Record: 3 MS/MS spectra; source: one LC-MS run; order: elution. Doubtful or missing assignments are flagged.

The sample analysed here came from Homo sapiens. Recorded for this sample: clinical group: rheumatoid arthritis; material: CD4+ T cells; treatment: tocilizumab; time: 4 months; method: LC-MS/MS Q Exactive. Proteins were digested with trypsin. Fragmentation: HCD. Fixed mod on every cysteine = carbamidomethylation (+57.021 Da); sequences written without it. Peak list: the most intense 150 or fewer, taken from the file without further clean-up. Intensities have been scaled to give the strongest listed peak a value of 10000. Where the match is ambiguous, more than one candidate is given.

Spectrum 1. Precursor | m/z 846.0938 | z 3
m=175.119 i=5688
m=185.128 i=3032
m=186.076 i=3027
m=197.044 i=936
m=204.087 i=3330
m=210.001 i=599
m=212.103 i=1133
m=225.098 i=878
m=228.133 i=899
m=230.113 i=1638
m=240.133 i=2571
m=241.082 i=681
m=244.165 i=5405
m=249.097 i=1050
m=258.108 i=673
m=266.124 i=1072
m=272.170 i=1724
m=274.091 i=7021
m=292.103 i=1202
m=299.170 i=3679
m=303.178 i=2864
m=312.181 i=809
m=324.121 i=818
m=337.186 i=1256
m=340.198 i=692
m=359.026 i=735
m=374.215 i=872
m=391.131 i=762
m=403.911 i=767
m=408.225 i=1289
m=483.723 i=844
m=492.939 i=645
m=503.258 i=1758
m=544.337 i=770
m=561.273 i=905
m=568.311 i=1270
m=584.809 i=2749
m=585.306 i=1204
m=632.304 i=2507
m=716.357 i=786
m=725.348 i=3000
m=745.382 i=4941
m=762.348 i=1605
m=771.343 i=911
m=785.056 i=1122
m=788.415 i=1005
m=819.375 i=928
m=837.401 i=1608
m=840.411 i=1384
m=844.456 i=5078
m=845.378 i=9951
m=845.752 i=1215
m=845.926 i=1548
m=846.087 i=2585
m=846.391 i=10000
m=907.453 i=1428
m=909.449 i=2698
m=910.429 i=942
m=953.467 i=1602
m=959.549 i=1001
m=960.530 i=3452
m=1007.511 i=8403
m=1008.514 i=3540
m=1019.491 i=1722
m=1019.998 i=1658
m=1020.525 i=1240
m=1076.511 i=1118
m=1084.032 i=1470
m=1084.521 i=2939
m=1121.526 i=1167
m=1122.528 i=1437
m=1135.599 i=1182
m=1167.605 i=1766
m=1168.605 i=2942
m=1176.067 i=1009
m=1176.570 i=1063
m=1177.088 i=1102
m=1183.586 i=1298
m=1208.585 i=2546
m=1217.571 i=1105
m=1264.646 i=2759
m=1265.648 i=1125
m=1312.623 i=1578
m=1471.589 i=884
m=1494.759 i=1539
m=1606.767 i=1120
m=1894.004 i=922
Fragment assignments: 175.119 y1, 185.128 b2, 299.170 b3, 303.178 y2, 374.215 y3, 503.258 y4, 568.311 y9^2, 632.304 y5, 745.382 y6, 837.401 b15-H2O^2, 844.456 y7, 953.467 b9-H2O, 1007.511 y8, 1008.514 y8 13C, 1019.491 y17^2, 1019.998 y17^2 13C, 1135.599 y9, 1176.067 y20^2, 1176.570 y20^2 13C, 1264.646 y10, 1265.648 y10 13C
ID: AINAKDQTEATQEKYVLEEAQR as its M+1 isotope
Certainty: 0.90
Theoretical neutral mass: 2534.2613 Da
Taxon: Homo sapiens

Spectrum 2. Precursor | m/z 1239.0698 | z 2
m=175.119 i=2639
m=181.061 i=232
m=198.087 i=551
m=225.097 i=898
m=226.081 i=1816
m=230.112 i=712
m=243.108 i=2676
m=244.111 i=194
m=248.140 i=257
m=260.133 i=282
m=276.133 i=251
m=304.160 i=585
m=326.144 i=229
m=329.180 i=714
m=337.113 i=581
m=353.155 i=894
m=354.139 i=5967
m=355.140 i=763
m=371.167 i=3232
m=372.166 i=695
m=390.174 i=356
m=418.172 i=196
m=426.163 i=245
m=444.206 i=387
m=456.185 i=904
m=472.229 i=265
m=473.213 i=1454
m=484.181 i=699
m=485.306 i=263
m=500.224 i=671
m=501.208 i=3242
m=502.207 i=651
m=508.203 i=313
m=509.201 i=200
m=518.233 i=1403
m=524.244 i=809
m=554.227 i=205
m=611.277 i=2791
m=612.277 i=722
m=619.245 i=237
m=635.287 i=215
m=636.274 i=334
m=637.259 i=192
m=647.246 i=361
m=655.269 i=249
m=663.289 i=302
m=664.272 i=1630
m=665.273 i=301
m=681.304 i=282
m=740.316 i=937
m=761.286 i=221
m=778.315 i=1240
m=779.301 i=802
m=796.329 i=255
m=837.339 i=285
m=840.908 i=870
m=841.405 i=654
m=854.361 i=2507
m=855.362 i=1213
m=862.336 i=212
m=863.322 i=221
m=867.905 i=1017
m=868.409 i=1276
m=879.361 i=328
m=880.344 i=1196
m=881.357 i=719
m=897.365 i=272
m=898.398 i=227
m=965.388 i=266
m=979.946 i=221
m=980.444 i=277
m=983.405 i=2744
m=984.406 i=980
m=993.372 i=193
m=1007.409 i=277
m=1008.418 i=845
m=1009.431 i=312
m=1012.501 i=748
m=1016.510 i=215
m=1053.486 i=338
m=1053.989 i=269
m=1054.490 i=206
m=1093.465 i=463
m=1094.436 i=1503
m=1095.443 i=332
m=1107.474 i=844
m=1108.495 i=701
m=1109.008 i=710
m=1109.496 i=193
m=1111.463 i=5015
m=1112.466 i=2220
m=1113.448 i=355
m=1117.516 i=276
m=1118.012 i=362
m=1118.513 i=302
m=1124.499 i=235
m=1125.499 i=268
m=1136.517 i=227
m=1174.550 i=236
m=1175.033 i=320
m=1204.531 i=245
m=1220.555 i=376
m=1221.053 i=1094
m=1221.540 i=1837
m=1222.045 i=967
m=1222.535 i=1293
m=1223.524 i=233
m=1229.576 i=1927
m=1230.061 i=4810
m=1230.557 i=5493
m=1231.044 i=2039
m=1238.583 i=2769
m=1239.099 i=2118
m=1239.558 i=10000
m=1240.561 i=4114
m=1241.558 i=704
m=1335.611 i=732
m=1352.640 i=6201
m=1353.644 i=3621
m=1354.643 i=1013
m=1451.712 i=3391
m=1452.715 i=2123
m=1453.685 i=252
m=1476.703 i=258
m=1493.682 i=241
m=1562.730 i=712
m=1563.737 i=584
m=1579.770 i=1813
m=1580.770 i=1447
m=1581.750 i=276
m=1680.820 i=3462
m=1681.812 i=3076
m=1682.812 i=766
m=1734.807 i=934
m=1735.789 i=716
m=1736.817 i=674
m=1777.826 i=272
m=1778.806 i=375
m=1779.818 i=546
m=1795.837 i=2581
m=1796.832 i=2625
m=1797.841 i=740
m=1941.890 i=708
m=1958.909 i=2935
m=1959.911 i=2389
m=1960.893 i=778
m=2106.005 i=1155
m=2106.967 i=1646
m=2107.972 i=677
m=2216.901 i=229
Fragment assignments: 175.119 y1, 225.097 b2-H2O, 226.081 b2-NH3, 230.112 internal-TQ, 243.108 b2, 244.111 b2 13C, 248.140 internal-QF-CO, 276.133 internal-QF, 304.160 y2, 329.180 internal-TQV, 353.155 b3-H2O, 354.139 b3-NH3, 355.140 b3-NH3 13C, 371.167 b3, 372.166 b3 13C, 390.174 internal-NQF, 426.163 internal-FYD, 444.206 internal-DTQV, 500.224 b4-H2O, 501.208 b4-NH3, 502.207 b4-NH3 13C, 508.203 internal-YDTQ, 518.233 b4, 524.244 y4, 554.227 internal-QFYD, 611.277 y5, 612.277 y5 13C, 663.289 b5-H2O, 664.272 b5-NH3, 665.273 b5-NH3 13C, 681.304 b5, 740.316 y6, 778.315 b6-H2O, 779.301 b6-NH3, 796.329 b6, 837.339 y7-NH3, 840.908 y14^2, 841.405 y14^2 13C, 854.361 y7, 855.362 y7 13C, 879.361 b7-H2O, 880.344 b7-NH3, 897.365 b7, 965.388 y8-H2O, 979.946 y16^2, 980.444 y16^2 13C, 983.405 y8, 984.406 y8 13C, 1007.409 b8-H2O, 1008.418 b8-NH3, 1053.486 y17^2, 1053.989 y17^2 13C, 1054.490 y17^2 13C2, 1093.465 y9-H2O, 1094.436 y9-NH3, 1095.443 y9-NH3 13C, 1107.474 b9-NH3, 1111.463 y9, 1112.466 y9 13C, 1117.516 y18^2, 1118.012 y18^2 13C, 1118.513 y18^2 13C2, 1124.499 b9, 1125.499 b9 13C, 1174.550 y19^2, 1220.555 b10-NH3, 1221.540 y10-H2O, 1222.535 y10-H2O 13C, 1229.576 prec-H2O^2, 1230.061 prec-NH3^2, 1230.557 prec-NH3^2 13C, 1335.611 y11-NH3, 1352.640 y11, 1353.644 y11 13C, 1354.643 y11 13C2, 1451.712 y12, 1452.715 y12 13C, 1476.703 b12-NH3, 1562.730 y13-NH3, 1563.737 y13-NH3 13C, 1579.770 y13, 1580.770 y13 13C, 1680.820 y14, 1681.812 y14 13C, 1682.812 y14 13C2, 1736.817 b14, 1777.826 y15-H2O, 1778.806 y15-NH3, 1779.818 y15-NH3 13C, 1795.837 y15, 1796.832 y15 13C, 1797.841 y15 13C2, 1941.890 y16-NH3, 1958.909 y16, 1959.911 y16 13C
ID: QNQFYDTQVIKQENESGYER as its M+1 isotope
Certainty: 0.90
Theoretical neutral mass: 2475.1302 Da
Taxon: Homo sapiens

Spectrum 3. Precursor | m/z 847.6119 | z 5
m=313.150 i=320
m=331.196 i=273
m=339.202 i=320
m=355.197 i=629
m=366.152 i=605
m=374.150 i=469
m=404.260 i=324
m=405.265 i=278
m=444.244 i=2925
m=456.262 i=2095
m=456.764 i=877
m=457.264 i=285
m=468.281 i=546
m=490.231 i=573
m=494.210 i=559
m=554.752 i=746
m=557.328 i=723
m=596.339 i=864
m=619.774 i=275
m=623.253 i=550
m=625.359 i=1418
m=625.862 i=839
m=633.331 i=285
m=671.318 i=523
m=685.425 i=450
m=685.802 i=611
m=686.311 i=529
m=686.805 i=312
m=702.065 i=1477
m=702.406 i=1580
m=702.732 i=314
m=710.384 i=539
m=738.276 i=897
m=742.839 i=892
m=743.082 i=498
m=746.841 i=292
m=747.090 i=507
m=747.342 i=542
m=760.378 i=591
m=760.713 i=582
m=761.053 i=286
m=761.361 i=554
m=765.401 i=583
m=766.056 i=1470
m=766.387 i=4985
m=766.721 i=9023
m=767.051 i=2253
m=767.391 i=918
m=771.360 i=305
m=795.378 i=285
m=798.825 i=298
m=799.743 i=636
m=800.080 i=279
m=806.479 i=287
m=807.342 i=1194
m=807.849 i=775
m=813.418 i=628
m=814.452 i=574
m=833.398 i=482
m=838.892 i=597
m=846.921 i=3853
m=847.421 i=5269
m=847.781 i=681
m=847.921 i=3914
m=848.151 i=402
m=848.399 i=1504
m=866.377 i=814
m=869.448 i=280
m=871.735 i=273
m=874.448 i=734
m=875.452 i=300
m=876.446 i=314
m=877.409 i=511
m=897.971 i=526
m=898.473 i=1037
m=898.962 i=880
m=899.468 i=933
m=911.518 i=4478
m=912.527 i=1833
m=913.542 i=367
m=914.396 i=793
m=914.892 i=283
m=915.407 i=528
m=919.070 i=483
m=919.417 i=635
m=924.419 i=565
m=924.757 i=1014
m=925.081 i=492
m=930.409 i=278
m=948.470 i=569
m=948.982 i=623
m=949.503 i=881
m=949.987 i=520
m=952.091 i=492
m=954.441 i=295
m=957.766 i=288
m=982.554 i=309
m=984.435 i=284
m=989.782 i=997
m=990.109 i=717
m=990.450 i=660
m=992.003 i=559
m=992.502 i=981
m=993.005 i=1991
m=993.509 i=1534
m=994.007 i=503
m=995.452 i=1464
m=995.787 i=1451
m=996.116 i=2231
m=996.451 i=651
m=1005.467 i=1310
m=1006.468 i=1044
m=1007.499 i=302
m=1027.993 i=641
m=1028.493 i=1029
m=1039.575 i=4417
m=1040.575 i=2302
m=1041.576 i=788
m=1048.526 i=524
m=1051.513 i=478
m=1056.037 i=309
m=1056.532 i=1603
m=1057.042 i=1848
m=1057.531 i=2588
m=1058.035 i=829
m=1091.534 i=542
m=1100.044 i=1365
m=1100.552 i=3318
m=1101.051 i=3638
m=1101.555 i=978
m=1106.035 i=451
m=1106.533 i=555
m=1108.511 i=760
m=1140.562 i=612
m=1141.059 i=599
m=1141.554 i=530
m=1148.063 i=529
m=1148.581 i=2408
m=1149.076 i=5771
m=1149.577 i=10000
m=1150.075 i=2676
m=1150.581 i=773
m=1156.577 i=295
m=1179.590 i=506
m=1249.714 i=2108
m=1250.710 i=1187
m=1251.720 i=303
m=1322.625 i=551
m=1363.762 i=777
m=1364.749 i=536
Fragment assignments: 339.202 internal-PLGA, 355.197 internal-PEK, 366.152 b3, 374.150 internal-CVN, 444.244 y4, 456.262 y8^2, 456.764 y8^2 13C, 457.264 y8^2 13C2, 468.281 internal-PEKL, 490.231 b8^2, 494.210 b4, 554.752 b9^2, 557.328 y5, 619.774 b10-NH3^2, 623.253 b5, 625.359 y12^2, 625.862 y12^2 13C, 685.425 y6, 685.802 b11^2, 738.276 b6, 798.825 b13-NH3^2, 807.342 b13^2, 807.849 b13^2 13C, 866.377 b7, 869.448 y16^2, 874.448 y24^3, 911.518 y8, 912.527 y8 13C, 914.396 b15^2, 914.892 b15^2 13C, 982.554 y9, 1039.575 y10, 1040.575 y10 13C, 1041.576 y10 13C2, 1108.511 b9, 1249.714 y12, 1250.710 y12 13C, 1251.720 y12 13C2, 1363.762 y13
ID: NNHQEDKIEFDNEVDKVKQDAN[Deamidated]CVNPLGAPEKLPEAK
Certainty: 0.40
Next best: NNHQEDKIEFDNEVDKVKQDANCVN[Deamidated]PLGAPEKLPEAK (prob. 0.40); NNHQEDKIEFDNEVDKVKQ[Deamidated]DANCVNPLGAPEKLPEAK (prob. 0.10); NNHQEDKIEFDNEVDKVKQDANCVNPLGAPEKLPEAK as its M+1 isotope (prob. 0.05)
Taxon: Homo sapiens